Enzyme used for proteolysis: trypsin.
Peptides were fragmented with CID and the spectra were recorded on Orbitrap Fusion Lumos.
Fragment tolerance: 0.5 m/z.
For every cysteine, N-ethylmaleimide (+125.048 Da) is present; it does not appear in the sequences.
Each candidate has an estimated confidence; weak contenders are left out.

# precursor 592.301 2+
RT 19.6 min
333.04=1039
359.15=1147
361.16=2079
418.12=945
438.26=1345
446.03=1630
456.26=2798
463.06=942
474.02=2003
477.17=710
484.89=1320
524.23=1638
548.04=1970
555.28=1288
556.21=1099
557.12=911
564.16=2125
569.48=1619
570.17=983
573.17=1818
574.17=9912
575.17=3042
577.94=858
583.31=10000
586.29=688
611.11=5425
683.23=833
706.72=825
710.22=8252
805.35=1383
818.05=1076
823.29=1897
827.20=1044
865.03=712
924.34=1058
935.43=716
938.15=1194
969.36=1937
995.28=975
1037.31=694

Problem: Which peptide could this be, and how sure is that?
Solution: {"TSATIVSYGER": 0.99}

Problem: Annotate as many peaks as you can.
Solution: 583.31 -> p-H2O^2+, 710.22 -> y6, 611.11 -> y5, 361.16 -> y3 or b4, 474.02 -> b5, 823.29 -> y7 or b8, 573.17 -> b6, 524.23 -> y4, 805.35 -> y7-H2O or b8-H2O, 555.28 -> b6-H2O, 924.34 -> y8, 333.04 -> a4, 995.28 -> y9

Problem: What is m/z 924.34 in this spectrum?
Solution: That's y8 at m/z 924.34, in other words the last 8 residues (TIVSYGER), charge 1+.

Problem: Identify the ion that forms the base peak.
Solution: Peak at m/z 583.31, assigned p-H2O^2+: the whole peptide after loss of water.

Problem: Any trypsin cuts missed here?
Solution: No missed sites.